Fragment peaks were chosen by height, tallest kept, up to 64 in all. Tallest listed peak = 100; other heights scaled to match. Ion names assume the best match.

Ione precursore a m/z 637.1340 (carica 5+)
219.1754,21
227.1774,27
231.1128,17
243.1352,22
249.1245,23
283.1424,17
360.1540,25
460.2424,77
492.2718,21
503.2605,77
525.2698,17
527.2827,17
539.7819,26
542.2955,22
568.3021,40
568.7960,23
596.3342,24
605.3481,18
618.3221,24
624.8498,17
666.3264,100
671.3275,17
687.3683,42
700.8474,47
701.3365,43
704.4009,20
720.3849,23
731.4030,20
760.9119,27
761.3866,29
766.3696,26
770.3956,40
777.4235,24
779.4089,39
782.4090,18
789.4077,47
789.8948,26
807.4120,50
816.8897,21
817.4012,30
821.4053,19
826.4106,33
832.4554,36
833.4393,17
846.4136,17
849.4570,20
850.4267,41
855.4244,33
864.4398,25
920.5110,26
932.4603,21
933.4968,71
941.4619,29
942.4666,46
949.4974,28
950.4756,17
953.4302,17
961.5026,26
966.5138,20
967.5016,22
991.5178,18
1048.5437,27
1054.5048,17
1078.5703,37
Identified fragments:
492.2718: y4+
605.3481: y5+ +L
720.3849: y6+ +D
807.4120: y7+ +S
920.5110: y8+ +L
991.5178: y9+ +A
1078.5703: y10+ +S
539.7819: y10++
596.3342: y11++ +L
542.2955: b5+
624.8498: b12++
789.4077: b15++ +VDD
821.4053: b24+++
525.2698: b5-NH3+
846.4136: b16-NH3++
283.1424: PNA internal
Possible identities:
1. [+57.0215]-KVADALTNAVAHVDDMPNALSALSDLHAHK	30%
Observed mass: 3180.634 Da

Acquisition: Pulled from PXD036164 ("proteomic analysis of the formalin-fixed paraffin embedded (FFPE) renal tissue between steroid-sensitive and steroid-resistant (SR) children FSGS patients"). The sample analysed here came from Homo sapiens. Experimental condition: material: kidney biopsy, formalin-fixed paraffin-embedded; clinical group: focal segmental glomerulosclerosis (children). The protein sample was treated with trypsin for digestion. Acquisition: HCD on Q Exactive HF.